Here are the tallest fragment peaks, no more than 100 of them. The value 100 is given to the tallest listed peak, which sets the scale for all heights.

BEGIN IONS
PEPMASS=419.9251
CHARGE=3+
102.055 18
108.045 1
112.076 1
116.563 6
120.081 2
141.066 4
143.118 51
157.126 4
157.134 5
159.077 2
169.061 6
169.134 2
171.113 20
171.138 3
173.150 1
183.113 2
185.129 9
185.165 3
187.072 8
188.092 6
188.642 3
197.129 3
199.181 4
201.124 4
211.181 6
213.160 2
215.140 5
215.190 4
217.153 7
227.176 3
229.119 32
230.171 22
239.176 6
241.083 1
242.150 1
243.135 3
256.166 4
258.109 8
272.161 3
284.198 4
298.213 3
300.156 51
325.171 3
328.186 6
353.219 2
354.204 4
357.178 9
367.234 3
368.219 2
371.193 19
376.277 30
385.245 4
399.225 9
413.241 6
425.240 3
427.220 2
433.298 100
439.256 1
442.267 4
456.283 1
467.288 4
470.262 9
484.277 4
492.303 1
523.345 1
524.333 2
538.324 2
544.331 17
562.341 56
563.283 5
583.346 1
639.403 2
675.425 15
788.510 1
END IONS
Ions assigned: [(102.06, "imm. E"), (143.12, "a2"), (157.13, "internal AL-28"), (159.08, "internal DA-28"), (171.11, "b2"), (185.13, "internal AL"), (185.17, "internal VL-28"), (187.07, "internal DA"), (188.64, "y1(2+)"), (199.18, "internal LL-28"), (201.12, "internal LD-28"), (213.16, "internal VL"), (215.14, "internal LE-28"), (217.15, "y2(2+)"), (227.18, "internal LL"), (229.12, "internal LD"), (230.17, "intact tag"), (243.14, "internal LE"), (284.20, "b3"), (298.21, "internal ALL"), (300.16, "internal LDA"), (328.19, "internal VLD"), (376.28, "y1"), (399.23, "b4"), (413.24, "internal LDAL"), (433.30, "y2"), (442.27, "a5"), (470.26, "b5"), (544.33, "y8(2+)"), (562.34, "y3"), (583.35, "b6"), (675.43, "y4"), (788.51, "y5")]
Call: AVLDALLEGK(tmt)
Est. probability: 99%
Lower-ranked matches: none
Modified residues: a TMT 6/10/11-plex tag on K10
Chemical formula: C54[13C]4H101N12[15N]O17
Mass error: -0.7 ppm
Cleavages seen: 8 of 9
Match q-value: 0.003

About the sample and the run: Sample organism: Homo sapiens. Conditions of this sample: strain: iPSC line with NKX2-1 GFP and SFTPC tdTomato reporters; material: iPSC-derived alveolar epithelial type 2 cells; genotype: doxycycline-inducible KRAS G12D in AAVS1; extract: whole proteome; tmt mix: doxycycline vs vehicle. The enzyme used for digestion was trypsin. For these measurements the instrument was Q Exactive HF-X. Peaks come from MaxQuant's processed lists, in which most multiply charged fragments are given as 1+.